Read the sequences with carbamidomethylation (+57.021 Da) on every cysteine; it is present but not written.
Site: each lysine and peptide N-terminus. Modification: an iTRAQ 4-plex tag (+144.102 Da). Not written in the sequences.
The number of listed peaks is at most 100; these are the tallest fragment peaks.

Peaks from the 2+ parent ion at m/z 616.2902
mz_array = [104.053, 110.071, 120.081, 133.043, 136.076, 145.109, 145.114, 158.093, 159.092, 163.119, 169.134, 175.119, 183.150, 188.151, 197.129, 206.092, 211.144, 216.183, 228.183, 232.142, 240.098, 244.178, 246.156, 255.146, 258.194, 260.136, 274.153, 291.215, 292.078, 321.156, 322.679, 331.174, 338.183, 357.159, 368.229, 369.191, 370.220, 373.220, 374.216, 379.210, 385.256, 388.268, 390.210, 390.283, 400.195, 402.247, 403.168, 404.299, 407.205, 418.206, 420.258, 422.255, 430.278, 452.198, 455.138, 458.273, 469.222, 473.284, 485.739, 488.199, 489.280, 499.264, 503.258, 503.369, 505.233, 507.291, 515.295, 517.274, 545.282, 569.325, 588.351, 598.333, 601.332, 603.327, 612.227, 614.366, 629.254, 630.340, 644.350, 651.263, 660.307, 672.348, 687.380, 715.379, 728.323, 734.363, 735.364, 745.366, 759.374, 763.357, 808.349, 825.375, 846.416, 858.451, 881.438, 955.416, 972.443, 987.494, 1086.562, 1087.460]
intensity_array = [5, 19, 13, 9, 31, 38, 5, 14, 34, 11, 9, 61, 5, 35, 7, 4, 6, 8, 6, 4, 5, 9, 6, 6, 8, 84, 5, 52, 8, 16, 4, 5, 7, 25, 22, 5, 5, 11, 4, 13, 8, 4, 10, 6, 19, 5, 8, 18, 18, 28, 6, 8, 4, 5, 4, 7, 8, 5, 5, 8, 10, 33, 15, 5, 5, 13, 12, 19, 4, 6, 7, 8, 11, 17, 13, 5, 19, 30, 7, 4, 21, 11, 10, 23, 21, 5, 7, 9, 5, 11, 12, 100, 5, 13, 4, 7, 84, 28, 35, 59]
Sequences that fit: {"DFPVCMYR": 0.99}
Elemental formula: C52[13C]3H82N13[15N]O14S2 | Monoisotopic mass: 1230.5647 Da | Mass error: +0.9 ppm | Matched intensity: 43% | Organism: Mus musculus | Measured neutral mass: 1230.566 Da | Residues whose order the peaks leave open: none
Peak assignments: 104.053 (M immonium), 120.081 (F immonium), 133.043 (C(cam) immonium), 136.076 (Y immonium), 145.109 (whole tag), 158.093 (y1-NH3), 175.119 (y1), 232.142 (a1), 260.136 (b1), 321.156 (y2-NH3), 338.183 (y2), 357.159 (int PVC), 379.210 (a2), 407.205 (b2), 452.198 (y3-NH3), 469.222 (y3), 488.199 (int PVCM), 603.327 (b4), 612.227 (y4-NH3), 629.254 (y4), 651.263 (int PVCMY), 728.323 (y5), 735.364 (a5), 763.357 (b5), 808.349 (y6-NH3), 825.375 (y6), 955.416 (y7-NH3), 972.443 (y7)

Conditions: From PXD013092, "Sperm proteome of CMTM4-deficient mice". Material from Mus musculus was analysed. Conditions of this sample: material: sperm; itraq mix: Cmtm4 knockout and wild type. Protease used: trypsin. For these measurements the instrument was Q Exactive.